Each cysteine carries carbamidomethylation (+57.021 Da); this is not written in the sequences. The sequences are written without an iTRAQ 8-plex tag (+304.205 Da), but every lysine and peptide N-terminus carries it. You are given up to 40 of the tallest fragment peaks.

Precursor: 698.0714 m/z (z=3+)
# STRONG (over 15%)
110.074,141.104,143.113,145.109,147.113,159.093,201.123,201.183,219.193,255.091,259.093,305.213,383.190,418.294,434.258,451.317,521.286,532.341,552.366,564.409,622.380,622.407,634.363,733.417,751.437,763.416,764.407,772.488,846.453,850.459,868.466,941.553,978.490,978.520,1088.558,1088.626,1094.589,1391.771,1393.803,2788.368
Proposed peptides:
#1 IYDATPEILHALK (90%)
PTMs: only the fixed ones
Formula: C83[13C]14H158N22[15N]2O26
Calculated mass: 2091.2189 Da
Mass error: -12.7 ppm
Explained intensity: 26%
Bonds covered: 5 of 12
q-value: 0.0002
Observed mass: 2091.192 Da
Order not fixed by the main ion series: Y2-T5, P6-L9, H10-A11
Fragment annotation:
451.317 y1
305.213 intact tag
868.466 b5
418.294 b1
772.488 y4
110.074 imm(H)
564.409 y2
850.459 b5-H2O

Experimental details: In terms of species, the sample is from Arachis hypogaea. Conditions of this sample: run type: fraction series; material: shell; extract: high-pH reversed-phase peptide fraction; itraq channels: mixed treatment conditions. The protein sample was treated with trypsin for digestion. MS used: TripleTOF 5600.